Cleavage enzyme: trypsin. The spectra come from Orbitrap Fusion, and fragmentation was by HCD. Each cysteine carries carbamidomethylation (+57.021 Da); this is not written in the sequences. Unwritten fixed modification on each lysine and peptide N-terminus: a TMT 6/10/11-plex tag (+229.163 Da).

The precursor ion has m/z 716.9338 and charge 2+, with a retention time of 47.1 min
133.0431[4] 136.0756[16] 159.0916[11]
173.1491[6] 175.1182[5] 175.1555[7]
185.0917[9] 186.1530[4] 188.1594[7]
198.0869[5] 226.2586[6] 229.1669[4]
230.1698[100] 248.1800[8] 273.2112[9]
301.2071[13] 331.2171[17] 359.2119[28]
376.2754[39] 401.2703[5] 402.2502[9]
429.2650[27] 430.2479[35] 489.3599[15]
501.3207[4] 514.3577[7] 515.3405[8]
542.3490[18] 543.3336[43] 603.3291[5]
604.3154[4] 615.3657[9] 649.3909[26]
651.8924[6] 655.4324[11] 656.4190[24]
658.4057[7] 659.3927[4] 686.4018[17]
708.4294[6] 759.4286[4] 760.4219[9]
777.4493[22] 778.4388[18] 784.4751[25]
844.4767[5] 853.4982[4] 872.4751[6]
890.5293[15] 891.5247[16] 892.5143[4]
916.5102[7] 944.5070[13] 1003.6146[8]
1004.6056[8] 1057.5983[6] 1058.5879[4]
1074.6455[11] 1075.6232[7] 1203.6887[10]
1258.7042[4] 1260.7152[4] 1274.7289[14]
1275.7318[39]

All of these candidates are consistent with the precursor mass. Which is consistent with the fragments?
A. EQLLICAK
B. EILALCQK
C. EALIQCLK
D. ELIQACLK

C. Matched fragment ions of the b and y series: 4 for A, 6 for B, 14 for C and 8 for D.

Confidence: very strong
Fragment matches: 376.28 -> y1, 489.36 -> y2, 649.39 -> y3, 777.45 -> y4, 890.53 -> y5, 1003.61 -> y6, 1074.65 -> y7, 359.21 -> b1, 430.25 -> b2, 543.33 -> b3, 656.42 -> b4, 784.48 -> b5, 944.51 -> b6, 1057.60 -> b7, 760.42 -> y4-17, 331.22 -> a1, 402.25 -> a2, 515.34 -> a3, 916.51 -> a6, 133.04 -> imm C(cam), 230.17 -> intact tag, 891.52 -> y5+i